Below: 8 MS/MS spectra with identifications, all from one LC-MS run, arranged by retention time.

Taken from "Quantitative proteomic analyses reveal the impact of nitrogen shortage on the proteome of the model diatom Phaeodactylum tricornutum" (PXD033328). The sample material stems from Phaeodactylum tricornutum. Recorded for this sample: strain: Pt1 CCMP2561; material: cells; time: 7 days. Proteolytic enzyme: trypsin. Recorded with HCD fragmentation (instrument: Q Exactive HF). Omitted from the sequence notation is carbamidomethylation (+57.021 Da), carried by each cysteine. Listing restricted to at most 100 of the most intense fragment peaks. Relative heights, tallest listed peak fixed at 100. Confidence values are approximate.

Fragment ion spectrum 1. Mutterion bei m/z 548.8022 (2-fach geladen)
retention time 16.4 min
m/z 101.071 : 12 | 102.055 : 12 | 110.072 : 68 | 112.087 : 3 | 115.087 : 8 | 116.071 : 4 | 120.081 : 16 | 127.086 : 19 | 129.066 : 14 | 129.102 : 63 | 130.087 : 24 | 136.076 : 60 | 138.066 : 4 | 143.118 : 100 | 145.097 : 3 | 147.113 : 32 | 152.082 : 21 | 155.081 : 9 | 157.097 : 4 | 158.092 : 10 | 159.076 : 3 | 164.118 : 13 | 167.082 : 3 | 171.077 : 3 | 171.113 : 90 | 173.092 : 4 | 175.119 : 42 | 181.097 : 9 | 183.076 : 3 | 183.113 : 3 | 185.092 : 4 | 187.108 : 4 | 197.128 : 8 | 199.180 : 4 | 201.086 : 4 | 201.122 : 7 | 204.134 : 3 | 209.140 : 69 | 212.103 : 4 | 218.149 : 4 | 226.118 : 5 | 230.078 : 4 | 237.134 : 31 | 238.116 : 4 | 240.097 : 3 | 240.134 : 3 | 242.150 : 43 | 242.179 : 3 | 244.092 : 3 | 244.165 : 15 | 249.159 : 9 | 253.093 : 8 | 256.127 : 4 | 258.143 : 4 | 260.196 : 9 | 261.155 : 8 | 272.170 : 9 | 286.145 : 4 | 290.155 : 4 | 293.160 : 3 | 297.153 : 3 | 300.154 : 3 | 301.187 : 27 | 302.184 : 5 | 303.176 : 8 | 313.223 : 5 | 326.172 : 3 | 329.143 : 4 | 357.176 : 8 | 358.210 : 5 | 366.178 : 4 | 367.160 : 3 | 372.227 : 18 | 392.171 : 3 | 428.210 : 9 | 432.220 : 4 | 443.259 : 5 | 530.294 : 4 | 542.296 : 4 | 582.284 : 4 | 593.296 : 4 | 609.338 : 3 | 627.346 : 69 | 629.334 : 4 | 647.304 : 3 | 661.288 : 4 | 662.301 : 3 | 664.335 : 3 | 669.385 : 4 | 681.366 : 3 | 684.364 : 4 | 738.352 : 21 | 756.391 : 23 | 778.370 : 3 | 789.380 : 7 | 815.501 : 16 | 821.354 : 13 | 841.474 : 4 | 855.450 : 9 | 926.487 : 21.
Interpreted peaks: y1 147.11, y2 244.17, y3 301.19, y4 372.23, y5 443.26, y6 530.29, y7 627.35, y8 756.39, y9 855.45, y10 926.49, b2 171.11, b3 242.15, y1-H2O 129.10, y1-NH3 130.09, y7-H2O 609.34, a2 143.12, int AGP 226.12, int PSA-H2O 238.12, int PSA 256.13, int AVE 300.15, int VEP 326.17, imm E 102.06
Top hit: AVAVEPSAAGPK [secure, 99%]
Elemental formula: C48H81N13O16 | Intensity explained: 45% | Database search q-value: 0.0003 | From protein: Uncharacterized protein (PHATRDRAFT_46323, B7G0U2)

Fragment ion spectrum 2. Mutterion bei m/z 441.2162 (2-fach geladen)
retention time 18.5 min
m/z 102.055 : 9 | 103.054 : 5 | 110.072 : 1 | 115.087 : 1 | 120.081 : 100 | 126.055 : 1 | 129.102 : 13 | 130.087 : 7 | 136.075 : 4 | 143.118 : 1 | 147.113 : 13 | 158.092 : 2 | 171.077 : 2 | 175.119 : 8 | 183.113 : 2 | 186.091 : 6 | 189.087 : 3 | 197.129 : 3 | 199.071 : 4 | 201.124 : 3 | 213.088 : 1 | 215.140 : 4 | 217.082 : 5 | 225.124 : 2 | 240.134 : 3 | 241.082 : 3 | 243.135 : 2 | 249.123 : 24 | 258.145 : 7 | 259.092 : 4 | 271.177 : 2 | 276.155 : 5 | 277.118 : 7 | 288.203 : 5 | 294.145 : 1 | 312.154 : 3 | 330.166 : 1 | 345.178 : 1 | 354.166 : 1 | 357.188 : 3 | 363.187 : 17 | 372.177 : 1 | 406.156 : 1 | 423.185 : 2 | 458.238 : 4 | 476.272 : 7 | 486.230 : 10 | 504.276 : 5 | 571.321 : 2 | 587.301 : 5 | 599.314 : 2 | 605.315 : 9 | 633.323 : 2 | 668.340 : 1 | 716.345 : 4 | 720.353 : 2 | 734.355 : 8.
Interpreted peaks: y1 147.11, y2 276.16, y3 363.19, y4 476.27, y5 605.32, y6 734.36, b2 277.12, b3 406.16, y1-H2O 129.10, y1-NH3 130.09, y2-H2O 258.15, y3-H2O 345.18, y5-H2O 587.30, y6-H2O 716.35, a2 249.12, int LS-H2O 183.11, int SE-CO 189.09, int SE-H2O 199.07, int LS 201.12, int EL-CO 215.14, int SE 217.08, int EL-H2O 225.12, int EE-H2O 241.08, int EL 243.14, int EE 259.09, int ELS-H2O 312.15, int ELS 330.17, int EEL-H2O 354.17, int EEL 372.18, imm E 102.06, imm F 120.08
Top hit: FEELSEK [secure, 99%]
Elemental formula: C39H60N8O15 | Intensity explained: 77% | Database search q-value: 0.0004

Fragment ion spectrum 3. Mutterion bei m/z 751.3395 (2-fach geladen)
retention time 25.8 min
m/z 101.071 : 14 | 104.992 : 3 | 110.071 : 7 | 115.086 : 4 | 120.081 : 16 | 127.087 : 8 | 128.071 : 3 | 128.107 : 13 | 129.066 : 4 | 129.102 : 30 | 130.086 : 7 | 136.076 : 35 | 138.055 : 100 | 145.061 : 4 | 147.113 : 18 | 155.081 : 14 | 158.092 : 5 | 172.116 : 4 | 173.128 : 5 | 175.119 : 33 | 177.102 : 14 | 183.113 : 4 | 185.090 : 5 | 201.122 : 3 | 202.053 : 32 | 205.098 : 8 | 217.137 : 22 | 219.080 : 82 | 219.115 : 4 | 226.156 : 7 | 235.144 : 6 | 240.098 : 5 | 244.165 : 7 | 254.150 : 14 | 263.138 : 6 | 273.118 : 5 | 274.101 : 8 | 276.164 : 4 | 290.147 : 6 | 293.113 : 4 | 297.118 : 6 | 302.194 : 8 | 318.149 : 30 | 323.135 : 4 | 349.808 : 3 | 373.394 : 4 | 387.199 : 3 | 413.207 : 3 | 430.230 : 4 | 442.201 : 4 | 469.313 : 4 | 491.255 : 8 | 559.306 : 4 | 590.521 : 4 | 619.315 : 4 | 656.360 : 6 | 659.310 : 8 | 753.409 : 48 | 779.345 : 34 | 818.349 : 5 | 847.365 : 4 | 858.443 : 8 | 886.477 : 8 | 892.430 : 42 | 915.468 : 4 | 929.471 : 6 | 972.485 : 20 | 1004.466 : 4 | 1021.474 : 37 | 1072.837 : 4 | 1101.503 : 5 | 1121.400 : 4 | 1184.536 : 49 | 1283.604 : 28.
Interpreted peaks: y1 175.12, y2 276.16, y4 491.26, y5 619.32, y6 779.35, y7 892.43, y8 1021.47, y9 1184.54, y10 1283.60, b2 219.08, b3 318.15, y1-NH3 158.09, y3-NH3 387.20, b2-CH4SO 155.08, b3-CH4SO 254.15, int VY-CO 235.14, int VY 263.14, int YE 293.11, imm Q 101.07, imm Y 136.08
Top hit: AM[+15.9949]VYELCQSQTR [secure, 99%]
Elemental formula: C61H100N18O22S2 | Intensity explained: 46% | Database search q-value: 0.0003 | From protein: Uncharacterized protein (PTTT1_LOCUS54474, A0A8J9SI47)

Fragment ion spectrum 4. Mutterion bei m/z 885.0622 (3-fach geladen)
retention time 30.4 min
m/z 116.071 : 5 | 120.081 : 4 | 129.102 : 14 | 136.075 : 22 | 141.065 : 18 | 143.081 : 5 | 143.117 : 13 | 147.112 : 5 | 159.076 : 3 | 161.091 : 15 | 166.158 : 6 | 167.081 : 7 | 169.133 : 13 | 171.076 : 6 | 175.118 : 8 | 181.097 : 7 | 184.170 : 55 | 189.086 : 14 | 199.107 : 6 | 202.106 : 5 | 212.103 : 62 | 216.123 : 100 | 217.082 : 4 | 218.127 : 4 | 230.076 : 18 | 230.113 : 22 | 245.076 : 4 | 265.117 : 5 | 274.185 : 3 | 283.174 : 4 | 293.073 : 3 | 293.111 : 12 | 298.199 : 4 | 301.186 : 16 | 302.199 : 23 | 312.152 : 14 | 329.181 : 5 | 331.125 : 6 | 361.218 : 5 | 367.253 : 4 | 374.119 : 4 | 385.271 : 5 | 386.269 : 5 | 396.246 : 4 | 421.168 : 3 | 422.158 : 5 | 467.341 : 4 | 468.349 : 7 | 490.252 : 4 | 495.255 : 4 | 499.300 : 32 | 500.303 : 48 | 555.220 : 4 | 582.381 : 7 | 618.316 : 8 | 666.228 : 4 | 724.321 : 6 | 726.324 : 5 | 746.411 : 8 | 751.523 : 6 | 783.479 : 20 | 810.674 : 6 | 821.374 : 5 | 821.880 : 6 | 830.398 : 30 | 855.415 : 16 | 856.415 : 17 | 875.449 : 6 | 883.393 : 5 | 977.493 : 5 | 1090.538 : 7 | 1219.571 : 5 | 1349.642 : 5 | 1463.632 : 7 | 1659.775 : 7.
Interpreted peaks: y1 175.12, y2 274.19, y3 361.22, y4 490.25, y5 618.32, y6 746.41, y7 875.45, y9 1090.54, y10 1219.57, y12 1463.63, y14 1659.78, y14^2 830.40, b2 159.08, b3 230.11, b4 329.18, y14-H2O^2 821.37, y14-NH3^2 821.88, b2-H2O 141.07, b3-H2O 212.10, a4 301.19, int DPV 312.15, int EED 374.12, imm Y 136.08
Top hit: GTAVYEEEDPVDEENTEKQESVR [secure, 99%]
Elemental formula: C109H169N29O48 | Intensity explained: 32% | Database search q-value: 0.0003 | From protein: CW-type domain-containing protein (PTTT1_LOCUS5299, A0A8J9S2Q7)

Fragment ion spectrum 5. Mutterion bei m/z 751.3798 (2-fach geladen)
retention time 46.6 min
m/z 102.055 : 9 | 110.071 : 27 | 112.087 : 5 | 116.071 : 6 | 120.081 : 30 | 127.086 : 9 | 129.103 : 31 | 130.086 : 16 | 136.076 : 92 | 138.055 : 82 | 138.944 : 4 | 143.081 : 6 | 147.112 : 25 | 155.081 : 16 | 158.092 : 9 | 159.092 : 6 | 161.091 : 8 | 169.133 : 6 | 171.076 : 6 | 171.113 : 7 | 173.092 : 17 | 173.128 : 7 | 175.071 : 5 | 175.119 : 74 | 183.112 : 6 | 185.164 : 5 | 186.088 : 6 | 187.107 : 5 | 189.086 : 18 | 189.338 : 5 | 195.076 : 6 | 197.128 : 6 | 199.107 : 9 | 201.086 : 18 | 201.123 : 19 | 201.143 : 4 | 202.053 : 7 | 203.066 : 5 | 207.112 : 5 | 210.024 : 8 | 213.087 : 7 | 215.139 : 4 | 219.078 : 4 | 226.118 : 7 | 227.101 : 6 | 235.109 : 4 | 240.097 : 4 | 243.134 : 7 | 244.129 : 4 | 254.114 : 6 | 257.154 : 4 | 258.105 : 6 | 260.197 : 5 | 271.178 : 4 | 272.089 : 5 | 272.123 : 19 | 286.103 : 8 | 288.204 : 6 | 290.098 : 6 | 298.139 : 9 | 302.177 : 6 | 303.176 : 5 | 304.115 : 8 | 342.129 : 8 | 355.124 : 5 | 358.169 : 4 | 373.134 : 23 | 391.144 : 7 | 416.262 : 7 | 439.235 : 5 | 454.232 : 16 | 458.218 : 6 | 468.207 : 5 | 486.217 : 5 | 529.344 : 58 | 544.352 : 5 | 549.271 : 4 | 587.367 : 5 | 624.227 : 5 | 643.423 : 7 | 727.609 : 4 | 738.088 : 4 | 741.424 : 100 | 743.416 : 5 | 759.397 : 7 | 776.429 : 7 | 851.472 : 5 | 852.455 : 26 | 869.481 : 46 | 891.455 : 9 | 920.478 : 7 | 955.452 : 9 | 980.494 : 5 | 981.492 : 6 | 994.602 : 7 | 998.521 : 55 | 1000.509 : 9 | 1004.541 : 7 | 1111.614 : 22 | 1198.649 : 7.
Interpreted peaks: y1 175.12, y2 288.20, y3 416.26, y4 529.34, y6 741.42, y7 869.48, y8 998.52, y9 1111.61, y10 1198.65, b2 189.09, b3 304.12, b4 391.14, y1-NH3 158.09, y2-NH3 271.18, y7-H2O 851.47, y7-NH3 852.46, y8-NH3 981.49, b2-H2O 171.08, b3-H2O 286.10, b4-H2O 373.13, b5-H2O 486.22, a2 161.09, int SDS-H2O 272.09, int SDS 290.10, int QPDL 454.23, imm E 102.06, imm R-NH3 112.09
Top hit: TSDSLEQPDLQIR [secure, 99%]
Elemental formula: C62H104N18O25 | Intensity explained: 42% | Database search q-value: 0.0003 | From protein: Glucose-methanol-choline oxidoreductase N-terminal domain-containing protein (PHATRDRAFT_1341, B7FSU6)

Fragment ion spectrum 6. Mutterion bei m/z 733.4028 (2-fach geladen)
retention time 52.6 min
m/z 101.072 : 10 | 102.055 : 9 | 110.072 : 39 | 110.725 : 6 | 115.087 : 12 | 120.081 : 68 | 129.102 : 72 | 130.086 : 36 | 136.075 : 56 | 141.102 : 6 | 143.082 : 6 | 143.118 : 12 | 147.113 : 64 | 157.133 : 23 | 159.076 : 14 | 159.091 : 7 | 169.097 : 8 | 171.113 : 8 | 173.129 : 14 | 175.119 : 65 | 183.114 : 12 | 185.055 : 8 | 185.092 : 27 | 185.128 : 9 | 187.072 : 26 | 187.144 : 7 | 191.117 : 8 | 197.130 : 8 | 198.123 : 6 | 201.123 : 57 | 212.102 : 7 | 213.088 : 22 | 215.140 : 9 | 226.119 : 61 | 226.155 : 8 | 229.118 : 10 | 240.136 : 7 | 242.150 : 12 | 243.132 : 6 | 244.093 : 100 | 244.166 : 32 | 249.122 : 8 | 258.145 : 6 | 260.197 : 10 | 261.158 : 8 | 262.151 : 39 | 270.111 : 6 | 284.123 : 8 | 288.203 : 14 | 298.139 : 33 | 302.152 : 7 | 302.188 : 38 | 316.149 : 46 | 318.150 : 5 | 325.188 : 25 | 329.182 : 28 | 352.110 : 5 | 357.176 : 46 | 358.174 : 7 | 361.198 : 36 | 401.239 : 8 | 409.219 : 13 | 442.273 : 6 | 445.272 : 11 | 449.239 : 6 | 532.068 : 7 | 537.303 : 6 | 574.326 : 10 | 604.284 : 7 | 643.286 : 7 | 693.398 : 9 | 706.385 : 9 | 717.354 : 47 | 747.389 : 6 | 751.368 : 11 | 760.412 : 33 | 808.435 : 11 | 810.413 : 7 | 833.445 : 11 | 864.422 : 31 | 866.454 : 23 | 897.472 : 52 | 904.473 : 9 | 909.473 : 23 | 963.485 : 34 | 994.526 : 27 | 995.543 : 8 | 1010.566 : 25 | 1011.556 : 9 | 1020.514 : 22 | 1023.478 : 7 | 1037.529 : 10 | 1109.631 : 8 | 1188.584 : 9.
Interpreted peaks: y1 147.11, y2 260.20, y5 445.27, y6 574.33, y8 760.41, y9 897.47, y9^2 449.24, y10 1010.57, y11 1109.63, b2 187.07, b3 244.09, b4 357.18, b7 706.39, y1-H2O 129.10, y1-NH3 130.09, b13-H2O 1188.58, a2 159.08, a4 329.18, int AGI 242.15, int SVE-H2O 298.14, int SVE 316.15, imm E 102.06, imm H 110.07
Top hit: DAGIVLHSVEGGALK [secure, 99%]
Elemental formula: C64H108N18O21 | Intensity explained: 37% | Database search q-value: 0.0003 | From protein: Plastid lipid-associated protein/fibrillin conserved domain-containing protein (PTTT1_LOCUS31892, A0A8J9X6J6)

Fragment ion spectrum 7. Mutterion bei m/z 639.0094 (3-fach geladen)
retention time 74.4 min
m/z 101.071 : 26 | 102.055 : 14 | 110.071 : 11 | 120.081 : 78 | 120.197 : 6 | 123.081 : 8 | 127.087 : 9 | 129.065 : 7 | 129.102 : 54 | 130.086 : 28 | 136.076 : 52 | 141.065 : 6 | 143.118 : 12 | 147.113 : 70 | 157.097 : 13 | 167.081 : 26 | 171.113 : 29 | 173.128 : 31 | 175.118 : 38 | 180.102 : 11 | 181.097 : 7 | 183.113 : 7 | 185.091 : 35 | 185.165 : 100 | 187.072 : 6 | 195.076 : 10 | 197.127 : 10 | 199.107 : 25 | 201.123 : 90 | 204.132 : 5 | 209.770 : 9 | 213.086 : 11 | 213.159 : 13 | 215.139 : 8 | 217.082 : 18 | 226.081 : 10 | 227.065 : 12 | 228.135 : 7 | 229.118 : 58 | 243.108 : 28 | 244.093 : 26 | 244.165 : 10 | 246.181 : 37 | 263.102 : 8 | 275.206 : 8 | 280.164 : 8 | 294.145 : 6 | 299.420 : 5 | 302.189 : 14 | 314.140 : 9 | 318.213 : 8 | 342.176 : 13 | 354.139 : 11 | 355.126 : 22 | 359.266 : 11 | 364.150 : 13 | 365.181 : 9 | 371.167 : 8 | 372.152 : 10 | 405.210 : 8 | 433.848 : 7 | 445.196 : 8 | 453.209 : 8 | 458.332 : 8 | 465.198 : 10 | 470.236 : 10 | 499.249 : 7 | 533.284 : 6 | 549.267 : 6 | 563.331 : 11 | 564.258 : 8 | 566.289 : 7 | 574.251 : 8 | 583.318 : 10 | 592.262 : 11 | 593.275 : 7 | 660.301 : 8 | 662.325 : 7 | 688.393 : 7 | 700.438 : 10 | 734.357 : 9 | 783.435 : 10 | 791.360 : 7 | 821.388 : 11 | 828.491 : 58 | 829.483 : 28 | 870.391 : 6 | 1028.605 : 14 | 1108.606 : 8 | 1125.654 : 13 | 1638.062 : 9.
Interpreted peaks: y1 147.11, y2 246.18, y3 359.27, y4 458.33, y6 700.44, y8 828.49, y10 1028.61, y11 1125.65, y11^2 563.33, b2 229.12, b4 445.20, b5 592.26, y1-H2O 129.10, y1-NH3 130.09, b5-H2O 574.25, a2 201.12, int GAN 243.11, int NQV 342.18, int TDF 364.15, int GANQ 371.17, imm Q 101.07, imm E 102.06, imm F 120.08
Top hit: VETDFPTPSLGANQVIVK [secure, 99%]
Elemental formula: C86H139N21O28 | Intensity explained: 42% | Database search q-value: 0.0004 | From protein: Enoyl reductase (ER) domain-containing protein (PHATRDRAFT_18893, B7FTU0)

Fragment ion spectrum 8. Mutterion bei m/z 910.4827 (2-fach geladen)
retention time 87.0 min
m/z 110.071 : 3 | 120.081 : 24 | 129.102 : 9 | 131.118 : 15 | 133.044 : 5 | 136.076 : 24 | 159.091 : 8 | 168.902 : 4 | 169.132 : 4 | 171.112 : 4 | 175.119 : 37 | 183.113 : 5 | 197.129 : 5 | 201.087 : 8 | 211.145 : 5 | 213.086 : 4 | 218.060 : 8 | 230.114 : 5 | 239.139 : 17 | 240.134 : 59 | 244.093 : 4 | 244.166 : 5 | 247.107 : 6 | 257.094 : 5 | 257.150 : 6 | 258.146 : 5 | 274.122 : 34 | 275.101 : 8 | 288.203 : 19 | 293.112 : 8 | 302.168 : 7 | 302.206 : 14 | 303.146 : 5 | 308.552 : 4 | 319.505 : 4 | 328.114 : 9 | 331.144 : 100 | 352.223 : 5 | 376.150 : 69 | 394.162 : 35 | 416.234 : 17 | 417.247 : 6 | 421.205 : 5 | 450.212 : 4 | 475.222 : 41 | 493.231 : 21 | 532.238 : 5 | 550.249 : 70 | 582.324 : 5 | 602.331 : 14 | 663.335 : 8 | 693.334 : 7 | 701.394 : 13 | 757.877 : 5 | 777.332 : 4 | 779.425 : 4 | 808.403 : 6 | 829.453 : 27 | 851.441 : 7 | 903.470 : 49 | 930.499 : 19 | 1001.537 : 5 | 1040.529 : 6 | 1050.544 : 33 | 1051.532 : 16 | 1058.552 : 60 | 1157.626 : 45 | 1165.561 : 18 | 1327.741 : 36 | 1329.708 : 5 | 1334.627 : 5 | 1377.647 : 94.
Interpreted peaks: y1 175.12, y2 288.20, y3 417.25, y5 602.33, y6 701.39, y8 829.45, y9 930.50, y10 1001.54, y11 1058.55, y12 1157.63, y14 1327.74, b2 293.11, b3 394.16, b4 493.23, b5 550.25, b6 663.34, b2-H2O 275.10, b3-H2O 376.15, b4-H2O 475.22, b5-H2O 532.24, int GI 171.11, int GAT 230.11, int TVG-H2O 240.13, int TVG 258.15, imm Y 136.08
Top hit: [+42.0106]-SYTVGIVGATGAVGQEIR [secure, 99%]
Elemental formula: C79H130N22O27 | Intensity explained: 51% | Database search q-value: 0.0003 | From protein: Semialdehyde dehydrogenase NAD-binding domain-containing protein (PTTT1_LOCUS46157, A0A8J9TLB1)